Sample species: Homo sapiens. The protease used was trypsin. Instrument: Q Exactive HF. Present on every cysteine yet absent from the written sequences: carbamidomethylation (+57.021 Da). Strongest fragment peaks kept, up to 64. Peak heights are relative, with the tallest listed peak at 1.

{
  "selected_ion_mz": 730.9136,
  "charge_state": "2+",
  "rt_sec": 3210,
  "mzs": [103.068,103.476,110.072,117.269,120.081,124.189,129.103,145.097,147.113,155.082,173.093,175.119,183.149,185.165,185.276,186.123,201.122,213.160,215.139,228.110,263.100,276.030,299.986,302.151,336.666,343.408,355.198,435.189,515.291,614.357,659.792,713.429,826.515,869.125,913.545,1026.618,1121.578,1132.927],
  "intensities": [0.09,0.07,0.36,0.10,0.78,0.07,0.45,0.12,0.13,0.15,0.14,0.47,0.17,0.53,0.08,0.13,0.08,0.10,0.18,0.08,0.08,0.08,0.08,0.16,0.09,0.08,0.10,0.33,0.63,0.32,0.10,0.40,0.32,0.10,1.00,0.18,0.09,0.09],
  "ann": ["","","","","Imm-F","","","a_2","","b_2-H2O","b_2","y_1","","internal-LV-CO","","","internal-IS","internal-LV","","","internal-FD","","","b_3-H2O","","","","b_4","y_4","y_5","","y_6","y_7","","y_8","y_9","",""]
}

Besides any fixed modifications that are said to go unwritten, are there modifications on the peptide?
Modifications to report: none.

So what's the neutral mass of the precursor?
1459.813 Da, which is the difference m/z − 1.00728 multiplied by 2.

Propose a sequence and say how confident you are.
ATFDISLVVPKDR
How sure: 90%

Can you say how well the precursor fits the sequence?
The error is +6.3 ppm relative to the theoretical m/z of 730.9090.

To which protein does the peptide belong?
Puromycin-sensitive aminopeptidase-like protein (NPEPPSL1, A6NEC2), residues 198 to 210; the same sequence is also encoded elsewhere (other genes: 1).

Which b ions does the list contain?
b2 and b4.